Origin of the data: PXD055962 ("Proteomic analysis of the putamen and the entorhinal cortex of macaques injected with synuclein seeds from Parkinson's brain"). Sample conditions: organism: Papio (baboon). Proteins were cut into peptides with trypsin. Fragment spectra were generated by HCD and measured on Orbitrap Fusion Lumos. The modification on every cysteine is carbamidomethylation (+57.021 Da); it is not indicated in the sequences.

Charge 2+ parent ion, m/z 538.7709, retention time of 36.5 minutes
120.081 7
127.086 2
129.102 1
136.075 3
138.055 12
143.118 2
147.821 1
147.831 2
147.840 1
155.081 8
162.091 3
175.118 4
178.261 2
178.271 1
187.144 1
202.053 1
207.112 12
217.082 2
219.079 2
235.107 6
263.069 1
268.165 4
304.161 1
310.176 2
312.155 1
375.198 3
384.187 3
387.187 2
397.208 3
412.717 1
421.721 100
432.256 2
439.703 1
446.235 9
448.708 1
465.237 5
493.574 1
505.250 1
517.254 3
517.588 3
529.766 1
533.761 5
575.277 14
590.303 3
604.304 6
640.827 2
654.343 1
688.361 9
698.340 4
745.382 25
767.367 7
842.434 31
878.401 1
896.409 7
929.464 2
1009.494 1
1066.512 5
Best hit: FSPGLEAAER (firm, 99%)
Mods: none | Theoretical neutral mass: 1075.5298 Da | Bonds covered: 9 of 9 | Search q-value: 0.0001 | From protein: Microtubule associated protein 1A (MAP1A, A0A096NSP2) | Protein positions: 2290-2299 | Neutral mass: 1075.527 Da
Annotation: 175.118 is y1, 304.161 is y2, 375.198 is y3, 446.235 is y4, 575.277 is y5, 688.361 is y6, 745.382 is y7, 842.434 is y8, 421.721 is y8++, 929.464 is y9, 465.237 is y9++, 235.107 is b2, 412.717 is y8-H2O++, 207.112 is a2, 529.766 is precursor-H2O++, 127.086 is int(PG-CO), 155.081 is int(PG), 268.165 is int(PGL), 397.208 is int(PGLE), 120.081 is immonium F
Another precursor seems to contribute: AM(ox)DTLGIEYGDKER, charge 3, m/z 538.59; its peaks: 219.079 is b2, 432.256 is y3, 604.304 is y5, 767.367 is y6, 896.409 is y7, 1009.494 is y8, 1066.512 is y9